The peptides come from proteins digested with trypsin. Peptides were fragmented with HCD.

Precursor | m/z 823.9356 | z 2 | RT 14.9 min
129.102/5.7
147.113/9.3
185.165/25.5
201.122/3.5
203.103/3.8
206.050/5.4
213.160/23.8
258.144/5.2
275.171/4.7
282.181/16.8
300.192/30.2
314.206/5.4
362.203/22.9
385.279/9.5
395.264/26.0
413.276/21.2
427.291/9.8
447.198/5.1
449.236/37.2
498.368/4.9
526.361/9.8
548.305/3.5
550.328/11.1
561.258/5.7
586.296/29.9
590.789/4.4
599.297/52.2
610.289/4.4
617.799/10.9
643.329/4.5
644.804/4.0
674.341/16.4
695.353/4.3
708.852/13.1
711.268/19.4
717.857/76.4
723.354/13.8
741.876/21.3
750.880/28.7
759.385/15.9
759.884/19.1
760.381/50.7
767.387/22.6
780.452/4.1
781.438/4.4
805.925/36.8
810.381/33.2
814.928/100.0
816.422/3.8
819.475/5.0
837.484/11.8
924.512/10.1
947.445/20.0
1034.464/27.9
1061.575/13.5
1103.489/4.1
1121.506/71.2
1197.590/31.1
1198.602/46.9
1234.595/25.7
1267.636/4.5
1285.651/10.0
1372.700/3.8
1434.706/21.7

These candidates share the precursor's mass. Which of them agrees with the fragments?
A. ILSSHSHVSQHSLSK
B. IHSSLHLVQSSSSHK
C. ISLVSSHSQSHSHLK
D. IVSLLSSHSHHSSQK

Answer: D (IVSLLSSHSHHSSQK). Match counts for b and y ions: 4 for A, 3 for B, 8 for C and 27 for D.

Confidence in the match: 0.99
Ions assigned:
147.113 → y1
275.171 → y2
362.203 → y3
449.236 → y4
586.296 → y5
723.354 → y6
810.381 → y7
947.445 → y8
1121.506 → y10
561.258 → y10^2
1234.595 → y11
617.799 → y11^2
674.341 → y12^2
1434.706 → y13
717.857 → y13^2
767.387 → y14^2
213.160 → b2
300.192 → b3
413.276 → b4
526.361 → b5
837.484 → b8
924.512 → b9
1061.575 → b10
1285.651 → b12
643.329 → b12^2
1372.700 → b13
750.880 → b14^2
129.102 → y1-18
258.144 → y2-17
1103.489 → y10-18
708.852 → y13-18^2
282.181 → b3-18
395.264 → b4-18
819.475 → b8-18
741.876 → b14-18^2
185.165 → a2
385.279 → a4
498.368 → a5
814.928 → prec-18^2
201.122 → internal SL
314.206 → internal SLL